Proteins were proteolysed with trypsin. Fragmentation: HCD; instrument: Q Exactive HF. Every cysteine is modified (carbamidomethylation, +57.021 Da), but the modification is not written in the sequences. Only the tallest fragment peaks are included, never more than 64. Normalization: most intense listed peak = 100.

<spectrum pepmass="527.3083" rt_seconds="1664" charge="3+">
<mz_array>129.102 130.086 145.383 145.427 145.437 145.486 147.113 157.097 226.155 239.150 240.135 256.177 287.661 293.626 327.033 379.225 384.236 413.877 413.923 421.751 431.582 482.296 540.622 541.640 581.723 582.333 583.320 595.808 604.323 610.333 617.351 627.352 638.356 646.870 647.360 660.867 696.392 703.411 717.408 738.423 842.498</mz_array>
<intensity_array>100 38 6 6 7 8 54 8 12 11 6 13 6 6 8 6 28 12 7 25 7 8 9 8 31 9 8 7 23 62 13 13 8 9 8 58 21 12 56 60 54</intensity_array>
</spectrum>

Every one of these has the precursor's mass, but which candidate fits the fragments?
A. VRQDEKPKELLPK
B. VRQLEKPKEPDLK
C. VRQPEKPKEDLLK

The answer is VRQPEKPKEDLLK, option C. b and y ions that find a matching peak: 4 for A, 5 for B and 12 for C.

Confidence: very high
Annotated peaks: y1-H2O 129.10; b5 610.33; b6 738.42; b11 2+ 660.87; b12 2+ 717.41; y7 842.50; y1 147.11; y1-NH3 130.09; b3 384.24; y7 2+ 421.75; b10 2+ 604.32; PKEDLL internal 696.39; b2 256.18; y5 617.35; KP internal 226.16; b2-NH3 239.15; a5 582.33; b8 2+ 482.30; b10-NH3 2+ 595.81